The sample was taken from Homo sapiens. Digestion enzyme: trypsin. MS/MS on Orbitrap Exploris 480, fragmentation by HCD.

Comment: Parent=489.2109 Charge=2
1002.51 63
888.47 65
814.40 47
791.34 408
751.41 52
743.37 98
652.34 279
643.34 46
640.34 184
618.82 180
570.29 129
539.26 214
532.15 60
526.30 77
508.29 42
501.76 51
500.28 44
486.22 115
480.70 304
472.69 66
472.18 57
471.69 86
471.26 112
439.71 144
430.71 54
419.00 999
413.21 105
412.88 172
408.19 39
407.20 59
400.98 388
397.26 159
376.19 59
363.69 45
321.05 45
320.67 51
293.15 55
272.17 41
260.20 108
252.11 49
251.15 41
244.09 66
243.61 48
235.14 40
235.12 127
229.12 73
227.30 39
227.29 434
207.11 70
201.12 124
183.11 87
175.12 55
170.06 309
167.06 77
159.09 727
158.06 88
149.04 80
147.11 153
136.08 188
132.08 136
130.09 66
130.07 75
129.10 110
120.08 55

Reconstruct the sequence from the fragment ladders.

Since the precursor at m/z 489.2109 has charge 2+, its neutral mass is 976.407 Da.

y series | from C-terminus | start H2O + H+ (19.018):
y1 147.11: +128.09 = K
y2 260.20: +113.09 = L/I
y3 397.26: +137.06 = H
y4 526.30: +129.04 = E
y5 640.34: +114.04 = N
y6 791.34: +151.00 = C(+47.98)
Delta mass, final y ion to intact peptide (MH+): 186.07 = W

The matching sequence is WC(triox)NEHLK, which has a calculated mass of 976.407 Da. The masses do not tell L from I, so that choice is not read from the ladders.

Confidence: 0.90
Labelled peaks: 147.11 [y1], 260.20 [y2], 397.26 [y3], 526.30 [y4], 640.34 [y5], 320.67 [y5++], 791.34 [y6], 129.10 [y1-H2O], 130.09 [y1-NH3], 508.29 [y4-H2O], 480.70 [precursor-NH3++], 532.15 [int C(triox)NEH], 159.09 [immonium W]